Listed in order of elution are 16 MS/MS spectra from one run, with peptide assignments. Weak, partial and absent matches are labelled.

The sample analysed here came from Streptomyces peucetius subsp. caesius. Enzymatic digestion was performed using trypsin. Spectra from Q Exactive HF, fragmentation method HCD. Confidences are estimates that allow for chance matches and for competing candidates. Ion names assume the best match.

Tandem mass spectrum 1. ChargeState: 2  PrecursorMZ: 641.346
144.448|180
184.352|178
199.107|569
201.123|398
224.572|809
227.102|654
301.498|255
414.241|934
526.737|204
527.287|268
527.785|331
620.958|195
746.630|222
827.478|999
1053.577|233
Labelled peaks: no assignments
Proposed sequence: unknown

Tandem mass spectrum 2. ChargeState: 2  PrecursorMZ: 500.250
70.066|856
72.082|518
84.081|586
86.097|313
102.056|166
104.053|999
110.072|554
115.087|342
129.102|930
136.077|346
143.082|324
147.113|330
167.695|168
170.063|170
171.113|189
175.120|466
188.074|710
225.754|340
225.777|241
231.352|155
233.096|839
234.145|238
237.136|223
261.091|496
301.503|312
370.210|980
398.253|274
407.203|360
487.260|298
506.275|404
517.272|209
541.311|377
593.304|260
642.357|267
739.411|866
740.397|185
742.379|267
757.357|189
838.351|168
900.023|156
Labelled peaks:
147.113	y(1)+ +K
234.145	y(2)+ +S
541.311	y(5)+ +AHV
642.357	y(6)+ +T
739.411	y(7)+ +P
370.210	y(7)++
261.091	b(2)+ +ME
129.102	y(1)-H2O+
233.096	a(2)+
237.136	int HV
407.203	int PTAH
506.275	int PTAHV
593.304	int PTAHVS
70.066	imm P
72.082	imm V
84.081	imm K-NH3
102.056	imm E
104.053	imm M
110.072	imm H
Proposed sequence: MEPTAHVSK (leaning)

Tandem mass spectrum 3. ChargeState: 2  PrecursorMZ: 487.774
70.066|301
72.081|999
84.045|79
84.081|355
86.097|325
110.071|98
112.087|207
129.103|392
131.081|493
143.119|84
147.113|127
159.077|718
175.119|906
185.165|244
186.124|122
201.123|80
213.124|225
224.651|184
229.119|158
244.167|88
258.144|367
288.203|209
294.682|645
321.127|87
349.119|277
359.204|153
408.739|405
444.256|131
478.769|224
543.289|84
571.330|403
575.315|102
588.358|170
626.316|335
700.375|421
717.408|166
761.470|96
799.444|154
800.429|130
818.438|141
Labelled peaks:
175.119	y(1)+ +R
588.358	y(5)+
294.682	y(5)++
717.408	y(6)+ +E
359.204	y(6)++
408.739	y(7)++ +V
444.256	y(8)++ +A
159.077	b(2)+ +SA
258.144	b(3)+ +V
800.429	b(8)+
571.330	y(5)-NH3+
700.375	y(6)-NH3+
799.444	y(7)-NH3+
626.316	b(7)-H2O+
131.081	a(2)+
478.769	precursor-H2O++
201.123	int SL
229.119	int VE
72.081	imm V
84.045	imm E-H2O
86.097	imm L/I
112.087	imm R-NH3
Proposed sequence: SAVEGSLRR (fairly confident)

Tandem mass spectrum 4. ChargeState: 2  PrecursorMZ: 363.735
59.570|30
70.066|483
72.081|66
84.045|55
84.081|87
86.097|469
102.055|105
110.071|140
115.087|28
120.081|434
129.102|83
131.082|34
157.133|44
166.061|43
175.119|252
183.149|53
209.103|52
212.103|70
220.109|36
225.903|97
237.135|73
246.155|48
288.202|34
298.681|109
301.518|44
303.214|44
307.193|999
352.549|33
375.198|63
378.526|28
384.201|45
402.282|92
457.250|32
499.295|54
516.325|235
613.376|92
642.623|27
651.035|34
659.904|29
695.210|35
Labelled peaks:
175.119	y(1)+ +R
246.155	y(2)+ +A
516.325	y(5)+ +AAK
613.376	y(6)+ +P
307.193	y(6)++
499.295	y(5)-NH3+
298.681	y(6)-NH3++
183.149	a(2)+
70.066	imm P
84.081	imm K-NH3
86.097	imm L/I
Proposed sequence: IPAAKAR (tentative)

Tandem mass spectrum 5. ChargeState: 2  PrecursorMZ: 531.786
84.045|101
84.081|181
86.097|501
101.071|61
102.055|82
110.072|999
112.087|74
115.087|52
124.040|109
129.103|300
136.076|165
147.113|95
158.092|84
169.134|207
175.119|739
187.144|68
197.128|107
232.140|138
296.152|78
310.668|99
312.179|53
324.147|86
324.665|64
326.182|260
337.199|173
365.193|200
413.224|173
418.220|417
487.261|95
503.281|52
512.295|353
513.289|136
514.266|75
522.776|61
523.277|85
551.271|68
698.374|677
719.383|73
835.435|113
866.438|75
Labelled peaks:
175.119	y(1)+ +R
312.179	y(2)+ +H
413.224	y(3)+ +T
512.295	y(4)+ +V
698.374	y(5)+ +W
835.435	y(6)+ +H
418.220	y(6)++
503.281	y(8)++ +GI
365.193	b(4)+
551.271	b(5)+ +W
158.092	y(1)-NH3+
337.199	a(4)+
522.776	precursor-H2O++
523.277	precursor-NH3++
296.152	int HW-CO
324.147	int HW
86.097	imm L/I
110.072	imm H
112.087	imm R-NH3
Proposed sequence: GGIHWVTHR (leaning); or GAVHWVTHR (doubtful)

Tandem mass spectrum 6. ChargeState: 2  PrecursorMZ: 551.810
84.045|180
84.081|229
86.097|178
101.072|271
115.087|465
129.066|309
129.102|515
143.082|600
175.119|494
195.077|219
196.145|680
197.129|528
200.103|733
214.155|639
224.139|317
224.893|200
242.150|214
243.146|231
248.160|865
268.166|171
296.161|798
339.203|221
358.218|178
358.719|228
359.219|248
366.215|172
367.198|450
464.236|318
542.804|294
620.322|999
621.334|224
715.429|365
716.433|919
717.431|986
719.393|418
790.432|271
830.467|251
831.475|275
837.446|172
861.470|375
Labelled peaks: no assignments
Proposed sequence: no confident match

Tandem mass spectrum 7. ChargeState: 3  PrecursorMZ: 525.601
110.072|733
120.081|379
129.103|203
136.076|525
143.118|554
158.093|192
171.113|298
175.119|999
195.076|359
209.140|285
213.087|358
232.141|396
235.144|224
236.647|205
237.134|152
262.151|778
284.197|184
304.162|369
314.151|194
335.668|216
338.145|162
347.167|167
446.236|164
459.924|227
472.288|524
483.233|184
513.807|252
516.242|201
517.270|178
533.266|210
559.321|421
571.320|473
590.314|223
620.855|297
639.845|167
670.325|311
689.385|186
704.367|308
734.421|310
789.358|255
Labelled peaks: no assignments
Proposed sequence: unidentified

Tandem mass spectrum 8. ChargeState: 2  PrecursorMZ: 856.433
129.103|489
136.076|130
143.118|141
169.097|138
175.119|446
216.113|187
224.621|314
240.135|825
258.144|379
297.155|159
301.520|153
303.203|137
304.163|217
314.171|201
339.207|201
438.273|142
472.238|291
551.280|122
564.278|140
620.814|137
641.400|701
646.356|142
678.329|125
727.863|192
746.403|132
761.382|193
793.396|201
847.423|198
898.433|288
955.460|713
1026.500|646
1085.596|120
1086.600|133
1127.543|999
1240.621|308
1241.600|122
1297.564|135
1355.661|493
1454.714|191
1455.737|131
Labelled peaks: no assignments
Proposed sequence: not identified

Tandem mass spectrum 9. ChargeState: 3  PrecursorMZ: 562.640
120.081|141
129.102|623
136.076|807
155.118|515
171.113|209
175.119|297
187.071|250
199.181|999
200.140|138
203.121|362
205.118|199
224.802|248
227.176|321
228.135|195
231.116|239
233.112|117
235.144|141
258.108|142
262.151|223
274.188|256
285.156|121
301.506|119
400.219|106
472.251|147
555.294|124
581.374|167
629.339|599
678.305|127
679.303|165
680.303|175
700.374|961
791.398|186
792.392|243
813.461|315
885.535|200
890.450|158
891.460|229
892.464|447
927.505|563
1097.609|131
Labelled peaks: no assignments
Proposed sequence: no confident match

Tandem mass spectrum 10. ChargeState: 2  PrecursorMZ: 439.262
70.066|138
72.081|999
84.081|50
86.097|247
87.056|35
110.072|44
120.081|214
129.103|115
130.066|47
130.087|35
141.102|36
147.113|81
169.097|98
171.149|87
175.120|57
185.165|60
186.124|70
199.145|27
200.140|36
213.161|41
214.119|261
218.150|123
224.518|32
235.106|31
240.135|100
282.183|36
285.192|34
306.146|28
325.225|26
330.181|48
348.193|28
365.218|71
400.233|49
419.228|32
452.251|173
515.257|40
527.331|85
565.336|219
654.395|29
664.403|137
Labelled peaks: no assignments
Proposed sequence: unidentified

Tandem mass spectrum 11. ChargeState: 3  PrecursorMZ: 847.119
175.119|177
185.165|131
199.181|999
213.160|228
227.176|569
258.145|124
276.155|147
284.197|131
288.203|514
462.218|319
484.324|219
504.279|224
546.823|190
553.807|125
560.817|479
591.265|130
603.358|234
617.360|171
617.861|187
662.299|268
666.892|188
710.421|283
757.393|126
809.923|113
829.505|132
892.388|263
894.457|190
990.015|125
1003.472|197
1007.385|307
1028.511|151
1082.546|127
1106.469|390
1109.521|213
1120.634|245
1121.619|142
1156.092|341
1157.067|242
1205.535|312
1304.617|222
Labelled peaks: no assignments
Proposed sequence: none found

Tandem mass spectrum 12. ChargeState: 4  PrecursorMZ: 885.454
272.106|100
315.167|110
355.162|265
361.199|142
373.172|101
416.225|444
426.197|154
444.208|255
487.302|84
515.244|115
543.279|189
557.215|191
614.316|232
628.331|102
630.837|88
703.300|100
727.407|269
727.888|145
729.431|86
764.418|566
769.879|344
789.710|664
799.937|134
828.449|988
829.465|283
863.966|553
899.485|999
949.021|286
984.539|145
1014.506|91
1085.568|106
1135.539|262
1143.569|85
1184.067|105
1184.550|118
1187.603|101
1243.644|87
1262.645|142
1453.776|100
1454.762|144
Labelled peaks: no assignments
Proposed sequence: not identified

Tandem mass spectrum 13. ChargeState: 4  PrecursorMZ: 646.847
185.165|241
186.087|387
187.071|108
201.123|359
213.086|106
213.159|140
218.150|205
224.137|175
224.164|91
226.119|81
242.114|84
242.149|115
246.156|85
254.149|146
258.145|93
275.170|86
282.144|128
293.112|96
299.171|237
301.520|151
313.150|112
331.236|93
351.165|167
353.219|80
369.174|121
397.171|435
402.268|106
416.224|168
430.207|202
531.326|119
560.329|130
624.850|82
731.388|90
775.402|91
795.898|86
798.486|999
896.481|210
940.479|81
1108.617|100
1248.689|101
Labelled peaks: no assignments
Proposed sequence: unidentified

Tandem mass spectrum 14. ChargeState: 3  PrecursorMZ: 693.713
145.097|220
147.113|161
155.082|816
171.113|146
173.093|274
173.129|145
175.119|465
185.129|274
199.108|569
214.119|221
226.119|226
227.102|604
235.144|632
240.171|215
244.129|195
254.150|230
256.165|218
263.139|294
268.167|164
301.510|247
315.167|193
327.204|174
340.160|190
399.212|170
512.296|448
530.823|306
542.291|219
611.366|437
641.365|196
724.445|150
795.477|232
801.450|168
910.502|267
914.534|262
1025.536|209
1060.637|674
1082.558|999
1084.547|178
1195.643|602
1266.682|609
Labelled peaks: no assignments
Proposed sequence: unidentified

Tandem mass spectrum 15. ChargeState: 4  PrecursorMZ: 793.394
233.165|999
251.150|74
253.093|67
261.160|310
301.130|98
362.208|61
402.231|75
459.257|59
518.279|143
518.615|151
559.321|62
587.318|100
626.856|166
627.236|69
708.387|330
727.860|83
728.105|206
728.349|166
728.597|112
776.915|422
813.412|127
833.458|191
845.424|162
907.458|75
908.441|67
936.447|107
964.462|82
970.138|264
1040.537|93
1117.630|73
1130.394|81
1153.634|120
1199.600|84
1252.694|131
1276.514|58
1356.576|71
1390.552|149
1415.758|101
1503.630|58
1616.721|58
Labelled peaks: no assignments
Proposed sequence: unassigned

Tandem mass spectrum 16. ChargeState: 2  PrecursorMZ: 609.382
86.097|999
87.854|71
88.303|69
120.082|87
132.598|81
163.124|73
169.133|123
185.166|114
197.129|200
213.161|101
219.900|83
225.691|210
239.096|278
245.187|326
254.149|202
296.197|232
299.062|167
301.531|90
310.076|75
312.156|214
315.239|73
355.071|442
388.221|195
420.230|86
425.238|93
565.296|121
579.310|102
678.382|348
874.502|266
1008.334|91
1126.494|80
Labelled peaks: no assignments
Proposed sequence: no reliable match